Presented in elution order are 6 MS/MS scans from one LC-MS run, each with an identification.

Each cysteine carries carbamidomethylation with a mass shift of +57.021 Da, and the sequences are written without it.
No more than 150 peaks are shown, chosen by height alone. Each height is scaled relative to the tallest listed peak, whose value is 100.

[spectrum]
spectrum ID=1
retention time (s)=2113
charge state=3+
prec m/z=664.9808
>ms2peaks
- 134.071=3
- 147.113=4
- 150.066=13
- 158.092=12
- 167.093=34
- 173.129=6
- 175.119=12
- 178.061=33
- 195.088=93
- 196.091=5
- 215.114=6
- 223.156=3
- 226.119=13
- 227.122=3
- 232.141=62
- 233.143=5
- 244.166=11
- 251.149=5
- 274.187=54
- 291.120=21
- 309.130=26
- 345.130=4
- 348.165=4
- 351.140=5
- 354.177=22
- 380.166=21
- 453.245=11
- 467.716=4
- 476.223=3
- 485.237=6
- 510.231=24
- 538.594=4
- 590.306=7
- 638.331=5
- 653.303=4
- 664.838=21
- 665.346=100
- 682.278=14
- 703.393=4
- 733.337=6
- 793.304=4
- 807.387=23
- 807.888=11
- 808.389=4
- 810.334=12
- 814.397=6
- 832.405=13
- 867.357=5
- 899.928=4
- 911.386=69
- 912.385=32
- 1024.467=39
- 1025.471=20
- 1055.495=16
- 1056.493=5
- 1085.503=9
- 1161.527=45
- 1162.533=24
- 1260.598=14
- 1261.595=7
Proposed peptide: GHNAPQQVHITQGDYDGR
Match probability: 0.99
Lower-ranked matches: none found
Monoisotopic mass: 1991.9198 Da
From protein: Purple acid phosphatase (KK1_003579, A0A151SR68)
Order not fixed by the main ion series: G1-H2, P5-Q7, G13-D14, Y15-D16
Peak assignments:
* 158.092 = y1-NH3
* 167.093 = a2
* 175.119 = y1
* 195.088 = b2
* 196.091 = b2 isotope
* 215.114 = y2-NH3
* 223.156 = internal HI-CO
* 226.119 = internal PQ
* 227.122 = internal PQ isotope
* 232.141 = y2
* 233.143 = y2 isotope
* 251.149 = internal HI
* 291.120 = b3-H2O
* 309.130 = b3
* 354.177 = internal PQQ
* 380.166 = b4
* 453.245 = internal PQQV
* 485.237 = b9++
* 510.231 = y4
* 590.306 = internal PQQVH
* 682.278 = y6
* 703.393 = internal PQQVHI
* 733.337 = b7
* 793.304 = y7-NH3
* 807.387 = y14++
* 807.888 = y14++ isotope
* 808.389 = y14++ 2nd isotope
* 810.334 = y7
* 814.397 = b8-H2O
* 832.405 = b8
* 899.928 = y16++
* 911.386 = y8
* 912.385 = y8 isotope
* 1024.467 = y9
* 1025.471 = y9 isotope
* 1161.527 = y10
* 1162.533 = y10 isotope
* 1260.598 = y11
* 1261.595 = y11 isotope

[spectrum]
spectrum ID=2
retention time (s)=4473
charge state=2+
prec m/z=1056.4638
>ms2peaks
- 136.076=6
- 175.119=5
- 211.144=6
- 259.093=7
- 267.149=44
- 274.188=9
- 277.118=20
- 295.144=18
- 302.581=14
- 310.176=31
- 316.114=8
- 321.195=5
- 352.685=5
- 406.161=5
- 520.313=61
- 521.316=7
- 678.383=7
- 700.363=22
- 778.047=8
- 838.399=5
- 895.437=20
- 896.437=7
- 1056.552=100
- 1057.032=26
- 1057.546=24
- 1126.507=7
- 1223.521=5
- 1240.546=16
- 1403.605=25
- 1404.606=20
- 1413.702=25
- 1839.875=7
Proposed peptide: FFEEGVYNCAGCGTPLYK
Match probability: 0.99
Lower-ranked matches: none found
Monoisotopic mass: 2110.9128 Da
From protein: Peptide-methionine (R)-S-oxide reductase (KK1_005387, A0A151U0E9)
Order not fixed by the main ion series: E3-V6, C9-A10, G11-C12, G13-T14, P15-L16, Y17-K18
Peak assignments:
* 136.076 = imm(Y)
* 211.144 = internal PL
* 259.093 = internal EE
* 267.149 = a2
* 277.118 = internal FE
* 295.144 = b2
* 310.176 = y2
* 316.114 = internal EEG
* 406.161 = internal FEE
* 520.313 = y4
* 521.316 = y4 isotope
* 678.383 = y6
* 895.437 = y8
* 896.437 = y8 isotope
* 1126.507 = y10
* 1223.521 = y11-NH3
* 1240.546 = y11
* 1403.605 = y12
* 1404.606 = y12 isotope

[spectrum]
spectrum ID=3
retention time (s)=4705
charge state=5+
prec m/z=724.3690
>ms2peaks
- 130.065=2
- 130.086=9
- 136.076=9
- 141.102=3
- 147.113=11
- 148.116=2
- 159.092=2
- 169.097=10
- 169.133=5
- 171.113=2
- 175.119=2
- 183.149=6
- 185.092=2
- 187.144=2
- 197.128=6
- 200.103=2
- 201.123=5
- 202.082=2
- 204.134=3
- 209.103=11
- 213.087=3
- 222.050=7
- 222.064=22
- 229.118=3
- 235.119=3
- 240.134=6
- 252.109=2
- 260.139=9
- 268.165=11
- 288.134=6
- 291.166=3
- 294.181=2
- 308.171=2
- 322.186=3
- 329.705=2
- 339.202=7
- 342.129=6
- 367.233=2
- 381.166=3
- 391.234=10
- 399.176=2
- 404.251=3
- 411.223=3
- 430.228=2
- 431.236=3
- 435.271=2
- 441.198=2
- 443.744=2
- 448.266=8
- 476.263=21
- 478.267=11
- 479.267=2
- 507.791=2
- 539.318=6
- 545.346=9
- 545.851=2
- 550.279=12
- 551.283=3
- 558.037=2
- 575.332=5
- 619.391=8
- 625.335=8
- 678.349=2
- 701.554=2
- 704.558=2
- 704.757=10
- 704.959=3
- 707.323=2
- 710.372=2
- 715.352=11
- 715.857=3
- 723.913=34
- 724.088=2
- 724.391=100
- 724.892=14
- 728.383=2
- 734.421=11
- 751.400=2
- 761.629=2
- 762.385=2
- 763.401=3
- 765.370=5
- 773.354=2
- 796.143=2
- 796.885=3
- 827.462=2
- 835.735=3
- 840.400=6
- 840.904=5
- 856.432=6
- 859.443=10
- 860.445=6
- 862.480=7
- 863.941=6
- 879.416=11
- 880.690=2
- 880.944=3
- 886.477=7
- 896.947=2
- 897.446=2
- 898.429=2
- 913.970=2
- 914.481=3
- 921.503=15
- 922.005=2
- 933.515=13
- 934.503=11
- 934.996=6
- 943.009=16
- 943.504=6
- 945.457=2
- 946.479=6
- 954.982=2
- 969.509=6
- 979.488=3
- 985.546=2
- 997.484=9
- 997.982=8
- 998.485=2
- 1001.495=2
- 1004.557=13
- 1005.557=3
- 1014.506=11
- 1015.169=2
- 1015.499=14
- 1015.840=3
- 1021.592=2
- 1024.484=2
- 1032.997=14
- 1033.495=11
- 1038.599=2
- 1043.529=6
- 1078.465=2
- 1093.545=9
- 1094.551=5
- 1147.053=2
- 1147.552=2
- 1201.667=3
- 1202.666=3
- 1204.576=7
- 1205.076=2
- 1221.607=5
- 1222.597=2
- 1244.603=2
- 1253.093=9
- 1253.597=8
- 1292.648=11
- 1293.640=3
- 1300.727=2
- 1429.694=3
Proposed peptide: VPAVAHPLAEKPDEVASNISYHAQFSPHFSPFK
Match probability: 0.99
Lower-ranked matches: none found
Monoisotopic mass: 3616.8103 Da
From protein: Alpha-1,4 glucan phosphorylase (KK1_015613, A0A151SZD7)
Order not fixed by the main ion series: A5-H6, P7-E10, E14-V15, S17-N18
Peak assignments:
* 130.086 = y1-NH3
* 136.076 = imm(Y)
* 147.113 = y1
* 148.116 = y1 isotope
* 169.133 = a2
* 197.128 = b2
* 268.165 = b3
* 294.181 = y2
* 308.171 = internal VAH
* 339.202 = internal PAVA
* 342.129 = internal PDE
* 367.233 = b4
* 391.234 = y3
* 411.223 = internal PLAE
* 430.228 = y7++
* 441.198 = internal PDEV
* 476.263 = internal PAVAH
* 478.267 = y4
* 479.267 = y4 isotope
* 539.318 = internal PLAEK
* 575.332 = b6
* 625.335 = y5
* 704.558 = y32^5
* 715.352 = y12++
* 715.857 = y12++ isotope
* 762.385 = y6
* 796.885 = y13++
* 835.735 = y22+++
* 840.400 = y14++
* 840.904 = y14++ isotope
* 859.443 = y7
* 860.445 = y7 isotope
* 896.947 = y15++
* 897.446 = y15++ isotope
* 945.457 = y16-NH3++
* 946.479 = y8
* 985.546 = b10
* 997.484 = y17++
* 997.982 = y17++ isotope
* 998.485 = y17++ 2nd isotope
* 1015.169 = y27+++
* 1024.484 = y18-NH3++
* 1032.997 = y18++
* 1033.495 = y18++ isotope
* 1093.545 = y9
* 1094.551 = y9 isotope
* 1147.053 = y20++
* 1147.552 = y20++ isotope
* 1204.576 = y21++
* 1205.076 = y21++ isotope
* 1221.607 = y10
* 1253.093 = y22++
* 1253.597 = y22++ isotope
* 1292.648 = y11
* 1293.640 = y11 isotope
* 1429.694 = y12

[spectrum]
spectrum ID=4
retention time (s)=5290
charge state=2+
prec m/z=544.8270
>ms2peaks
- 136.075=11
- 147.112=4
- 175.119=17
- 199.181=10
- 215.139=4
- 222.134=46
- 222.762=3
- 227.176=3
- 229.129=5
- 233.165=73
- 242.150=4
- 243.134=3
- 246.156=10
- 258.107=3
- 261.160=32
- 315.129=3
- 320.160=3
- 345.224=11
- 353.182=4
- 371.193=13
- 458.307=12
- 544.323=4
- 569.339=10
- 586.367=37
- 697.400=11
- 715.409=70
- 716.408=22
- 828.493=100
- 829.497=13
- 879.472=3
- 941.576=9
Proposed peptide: FLIEQLVAR
Match probability: 0.99
Lower-ranked matches: none found
Monoisotopic mass: 1087.6390 Da
Order not fixed by the main ion series: none
Peak assignments:
* 175.119 = y1
* 199.181 = internal LI-CO
* 215.139 = internal IE-CO
* 227.176 = internal LI
* 229.129 = y2-NH3
* 233.165 = a2
* 242.150 = internal QL
* 243.134 = internal IE
* 246.156 = y2
* 258.107 = internal EQ
* 261.160 = b2
* 345.224 = y3
* 353.182 = internal IEQ-H2O
* 371.193 = internal IEQ
* 458.307 = y4
* 569.339 = y5-NH3
* 586.367 = y5
* 697.400 = y6-H2O
* 715.409 = y6
* 716.408 = y6 isotope
* 828.493 = y7
* 829.497 = y7 isotope
* 941.576 = y8

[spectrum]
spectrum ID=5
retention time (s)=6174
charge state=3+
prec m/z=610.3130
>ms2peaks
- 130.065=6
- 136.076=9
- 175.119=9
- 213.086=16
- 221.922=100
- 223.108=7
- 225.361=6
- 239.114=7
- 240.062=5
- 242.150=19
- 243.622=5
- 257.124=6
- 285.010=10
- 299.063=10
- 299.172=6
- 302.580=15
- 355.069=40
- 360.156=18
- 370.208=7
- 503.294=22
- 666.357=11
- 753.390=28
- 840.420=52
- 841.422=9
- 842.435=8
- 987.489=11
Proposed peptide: LQGAIPDFFSSYTNLR
Match probability: 0.99
Lower-ranked matches: none found
Monoisotopic mass: 1827.9155 Da
From protein: DNA-damage-repair/toleration protein DRT100 family (KK1_046384, A0A151QRF6)
Order not fixed by the main ion series: L1-Q2, I5-F8, T13-L15
Peak assignments:
* 136.076 = imm(Y)
* 175.119 = y1
* 213.086 = internal PD
* 242.150 = b2
* 257.124 = internal QGA
* 299.172 = b3
* 360.156 = internal PDF
* 370.208 = b4
* 503.294 = y4
* 666.357 = y5
* 753.390 = y6
* 840.420 = y7
* 841.422 = y7 isotope
* 987.489 = y8

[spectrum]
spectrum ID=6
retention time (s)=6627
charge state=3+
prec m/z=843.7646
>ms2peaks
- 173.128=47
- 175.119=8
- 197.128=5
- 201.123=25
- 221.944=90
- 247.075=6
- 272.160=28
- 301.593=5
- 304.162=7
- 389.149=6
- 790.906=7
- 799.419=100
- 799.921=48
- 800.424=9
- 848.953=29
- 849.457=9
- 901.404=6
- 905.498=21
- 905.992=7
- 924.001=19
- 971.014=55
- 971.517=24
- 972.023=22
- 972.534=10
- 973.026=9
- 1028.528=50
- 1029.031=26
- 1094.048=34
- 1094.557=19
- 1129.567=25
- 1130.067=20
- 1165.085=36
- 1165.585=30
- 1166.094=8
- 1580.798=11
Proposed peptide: TVAAMDMLVPGIGELIGGSQREER
Match probability: 0.90
Lower-ranked matches: none found
Monoisotopic mass: 2528.2727 Da
From protein: asparagine--tRNA ligase (KK1_001575, A0A151SKR4)
Order not fixed by the main ion series: T1-V2, P10-E22
Peak assignments:
* 173.128 = a2
* 175.119 = y1
* 197.128 = internal VP
* 201.123 = b2
* 247.075 = internal MD
* 272.160 = b3
* 304.162 = y2
* 389.149 = internal AAMD
* 790.906 = y15-NH3++
* 799.419 = y15++
* 799.921 = y15++ isotope
* 800.424 = y15++ 2nd isotope
* 848.953 = y16++
* 849.457 = y16++ isotope
* 901.404 = y8-NH3
* 905.498 = y17++
* 905.992 = y17++ isotope
* 971.014 = y18++
* 971.517 = y18++ isotope
* 972.023 = y18++ 2nd isotope
* 1028.528 = y19++
* 1029.031 = y19++ isotope
* 1094.048 = y20++
* 1094.557 = y20++ isotope
* 1129.567 = y21++
* 1130.067 = y21++ isotope
* 1165.085 = y22++
* 1165.585 = y22++ isotope
* 1166.094 = y22++ 2nd isotope
* 1580.798 = y15-NH3

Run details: The sample originates from Cajanus cajan. The sample: material: leaf. The peptides result from digestion with trypsin. Mass spectrometer: Q Exactive HF.